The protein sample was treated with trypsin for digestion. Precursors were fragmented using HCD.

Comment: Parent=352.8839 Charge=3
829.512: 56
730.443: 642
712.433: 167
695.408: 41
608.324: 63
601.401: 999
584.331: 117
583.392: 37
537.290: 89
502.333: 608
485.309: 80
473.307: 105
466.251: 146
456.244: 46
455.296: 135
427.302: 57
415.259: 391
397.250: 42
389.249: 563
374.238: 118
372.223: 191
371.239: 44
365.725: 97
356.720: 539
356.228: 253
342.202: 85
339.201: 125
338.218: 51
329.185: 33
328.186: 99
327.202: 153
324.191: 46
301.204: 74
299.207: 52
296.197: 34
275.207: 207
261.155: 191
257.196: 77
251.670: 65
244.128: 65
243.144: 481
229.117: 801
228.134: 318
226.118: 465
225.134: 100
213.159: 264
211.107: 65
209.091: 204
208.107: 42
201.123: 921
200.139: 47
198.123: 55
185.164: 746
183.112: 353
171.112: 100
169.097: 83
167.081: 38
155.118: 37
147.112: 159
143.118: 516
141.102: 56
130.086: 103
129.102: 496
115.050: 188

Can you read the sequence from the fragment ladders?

Since the precursor at m/z 352.8839 has charge 3+, its neutral mass is 1055.630 Da.

Take water plus a proton (19.018) as the start and read the y series from the C-terminus:
y1 147.112: +128.094 = K
y2 275.207: +128.095 = K
y3 389.249: +114.042 = N
y4 502.333: +113.084 = L/I
y5 601.401: +99.068 = V
y6 730.443: +129.042 = E
y7 829.512: +99.069 = V
From the final y ion to the full peptide (MH+): 227.13 = possibly A + R, or L/I + N, or Q + V

b series, N-terminal end first, starting from the mass of a proton (1.007):
b(n) 115.050: +114.043 = a gap consistent with N, or G + G
b(n) 228.134: +113.084 = L/I
b(n) 327.202: +99.068 = V
b(n) 456.244: +129.042 = E

Reading, N- to C-terminus: (114.043 Da)LVEVLNKK (unresolved stretches are given as masses). I and L are not distinguished.

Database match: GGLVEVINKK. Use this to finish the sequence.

GG accounts for the 114.043 gap (calc. 114.043).
Its calculated mass is 1055.634 Da, and the precursor gives 1055.630.

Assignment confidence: 99%
Peak annotations: 115.050: b2 | 129.102: y1-H2O | 130.086: y1-NH3 | 143.118: int. GL-CO | 147.112: y1 | 171.112: int. GL | 185.164: int. LV-CO | 200.139: a3 | 201.123: int. VE-CO | 211.107: int. VE-H2O | 213.159: int. LV | 228.134: b3 | 229.117: int. VE | 243.144: int. NK | 251.670: y4²⁺ | 257.196: y2-H2O | 275.207: y2 | 299.207: a4 | 301.204: y5²⁺ | 324.191: int. LVE-H2O | 327.202: b4 | 328.186: int. VEV | 342.202: int. LVE | 356.228: int. INK | 356.720: y6-H2O²⁺ | 365.725: y6²⁺ | 371.239: y3-H2O | 372.223: y3-NH3 | 389.249: y3 | 415.259: y7²⁺ | 455.296: int. VINK | 456.244: b5 | 485.309: y4-NH3 | 502.333: y4 | 601.401: y5 | 712.433: y6-H2O | 730.443: y6 | 829.512: y7